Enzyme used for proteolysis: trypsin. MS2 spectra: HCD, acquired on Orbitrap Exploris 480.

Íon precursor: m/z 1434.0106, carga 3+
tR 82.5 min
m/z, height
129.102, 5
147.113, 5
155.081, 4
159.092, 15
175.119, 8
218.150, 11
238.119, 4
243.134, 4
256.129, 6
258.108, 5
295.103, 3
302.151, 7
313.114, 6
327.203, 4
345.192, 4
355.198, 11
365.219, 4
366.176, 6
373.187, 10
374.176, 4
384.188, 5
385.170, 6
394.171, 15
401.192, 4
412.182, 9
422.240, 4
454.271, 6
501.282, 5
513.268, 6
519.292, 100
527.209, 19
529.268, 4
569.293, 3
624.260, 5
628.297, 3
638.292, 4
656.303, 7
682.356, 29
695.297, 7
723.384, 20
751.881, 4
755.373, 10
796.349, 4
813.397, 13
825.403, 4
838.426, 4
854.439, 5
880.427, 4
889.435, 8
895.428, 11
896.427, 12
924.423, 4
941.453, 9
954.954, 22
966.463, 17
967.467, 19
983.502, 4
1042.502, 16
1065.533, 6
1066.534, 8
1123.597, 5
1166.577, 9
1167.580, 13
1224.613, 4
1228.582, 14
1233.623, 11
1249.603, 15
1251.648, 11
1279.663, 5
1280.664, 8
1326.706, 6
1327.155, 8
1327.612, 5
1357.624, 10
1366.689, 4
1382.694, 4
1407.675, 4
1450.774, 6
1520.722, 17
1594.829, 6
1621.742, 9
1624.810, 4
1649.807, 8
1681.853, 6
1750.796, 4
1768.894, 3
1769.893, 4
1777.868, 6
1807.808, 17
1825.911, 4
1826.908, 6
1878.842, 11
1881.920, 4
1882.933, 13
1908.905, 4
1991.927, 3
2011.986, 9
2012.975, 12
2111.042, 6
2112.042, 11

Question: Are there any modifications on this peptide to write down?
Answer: Yes: cyclisation to pyroglutamate on the N-terminus.

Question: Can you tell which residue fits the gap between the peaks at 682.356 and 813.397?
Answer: For a gap of 131.041, the match is methionine (M), with residue mass 131.040.

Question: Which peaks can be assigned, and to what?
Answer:
* 129.102 = y1-H2O
* 147.113 = y1
* 155.081 = int. PG
* 159.092 = Imm-W
* 218.150 = y2
* 243.134 = int. IE
* 258.108 = int. EQ
* 295.103 = b4-H2O
* 302.151 = int. PGF
* 313.114 = b4
* 365.219 = y3
* 373.187 = int. PGFA
* 374.176 = int. MLE
* 384.188 = a5
* 385.170 = int. DPAT
* 394.171 = b5-H2O
* 412.182 = b5
* 422.240 = y4
* 513.268 = int. PATDK
* 519.292 = y5
* 527.209 = b6
* 624.260 = b7
* 682.356 = y6
* 695.297 = b8
* 751.881 = b16-H2O^2
* 796.349 = b9
* 813.397 = y7
* 825.403 = b17^2
* 880.427 = b18-H2O^2
* 889.435 = b18^2
* 924.423 = y8-NH3
* 941.453 = y8
* 954.954 = b19^2
* 1042.502 = y9
* 1228.582 = y10
* 1249.603 = b13
* 1357.624 = y11
* 1407.675 = b15
* 1621.742 = y13
* 1649.807 = b17
* 1750.796 = y14
* 1777.868 = b18
* 1807.808 = y15
* 1878.842 = y16
* 1908.905 = b19
* 1991.927 = y17

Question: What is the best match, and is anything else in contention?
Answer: (pyro)-QGGSVDPATDKPIGTIEQMLESAIAGETYEWTQMYPGFAK (confidence 0.99)